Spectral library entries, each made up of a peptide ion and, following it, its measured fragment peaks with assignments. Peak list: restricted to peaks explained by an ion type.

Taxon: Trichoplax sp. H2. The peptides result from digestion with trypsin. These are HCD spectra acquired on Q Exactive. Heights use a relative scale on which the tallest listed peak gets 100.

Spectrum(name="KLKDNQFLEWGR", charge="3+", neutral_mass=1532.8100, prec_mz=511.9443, mz_array=[84.045, 84.081, 86.097, 87.055, 88.040, 101.071, 102.055, 112.087, 120.081, 158.092, 159.091, 175.119, 232.139, 418.220, 547.260, 660.344, 807.406], intensity_array=[20, 32, 100, 10, 16, 9, 20, 3, 48, 5, 8, 16, 13, 12, 21, 18, 5], label=["E-18 immonium", "K-17 immonium", "L/I immonium", "N immonium", "D immonium", "Q immonium", "E immonium", "R-17 immonium", "F immonium", "y1-17", "W immonium", "y1", "y2", "y3", "y4", "y5", "y6"])
How sure: near certain